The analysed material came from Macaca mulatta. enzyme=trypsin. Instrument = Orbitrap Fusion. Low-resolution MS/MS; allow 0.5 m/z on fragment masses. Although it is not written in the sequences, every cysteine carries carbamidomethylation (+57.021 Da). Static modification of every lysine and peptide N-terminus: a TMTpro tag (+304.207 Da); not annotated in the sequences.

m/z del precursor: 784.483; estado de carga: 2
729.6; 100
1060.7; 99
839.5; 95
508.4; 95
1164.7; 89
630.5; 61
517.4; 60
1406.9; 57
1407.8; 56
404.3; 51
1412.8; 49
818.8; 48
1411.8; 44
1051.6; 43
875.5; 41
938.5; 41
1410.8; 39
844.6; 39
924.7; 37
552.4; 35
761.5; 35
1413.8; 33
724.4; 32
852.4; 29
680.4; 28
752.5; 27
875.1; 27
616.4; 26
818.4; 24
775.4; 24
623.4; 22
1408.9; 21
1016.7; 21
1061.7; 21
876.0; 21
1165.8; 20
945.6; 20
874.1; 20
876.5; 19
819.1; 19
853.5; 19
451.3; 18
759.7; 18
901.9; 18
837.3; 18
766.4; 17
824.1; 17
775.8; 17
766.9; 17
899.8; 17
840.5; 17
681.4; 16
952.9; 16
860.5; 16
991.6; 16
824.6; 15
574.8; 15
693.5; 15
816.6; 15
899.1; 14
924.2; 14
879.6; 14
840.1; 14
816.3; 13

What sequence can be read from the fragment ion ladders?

For precursor m/z 784.483 and charge 2+: neutral mass 1566.951 Da.

Beginning at water plus a proton (19.018), read the y ions from the C-terminus:
y1 451.3: +432.3 = K(+304.21)
y2 508.4: +57.1 = G
y3 623.4: +115.0 = D
y4 752.5: +129.1 = E
y5 839.5: +87.0 = S
y6 938.5: +99.0 = V
y7 1051.6: +113.1 = L/I
y8 1164.7: +113.1 = L/I
Gap between the last y ion and the whole peptide (MH+): 403.3 = V with the terminal +304.21

From the N-terminus, the b series, with one proton (1.007) as its origin:
b1 404.3: +403.3 = V with the terminal +304.21
b2 517.4: +113.1 = L/I
b3 630.5: +113.1 = L/I
b4 729.6: +99.1 = V
b5 816.6: +87.0 = S
b6 945.6: +129.0 = E
b7 1060.7: +115.1 = D
From the end of the b ladder to the whole peptide (MH+, less water): 489.2 = a gap consistent with G + K(+304.21)

The peptide VLLVSEDGK is the match, with a theoretical mass of 1566.948 Da. The ladders do not distinguish L from I.

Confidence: 99%
Peak annotations: 404.3 (b1) | 451.3 (y1) | 508.4 (y2) | 517.4 (b2) | 623.4 (y3) | 630.5 (b3) | 729.6 (b4) | 752.5 (y4) | 775.4 (parent-18^2) | 816.6 (b5) | 839.5 (y5) | 938.5 (y6) | 945.6 (b6) | 1051.6 (y7) | 1060.7 (b7) | 1061.7 (b7 isotope) | 1164.7 (y8) | 1165.8 (y8 isotope)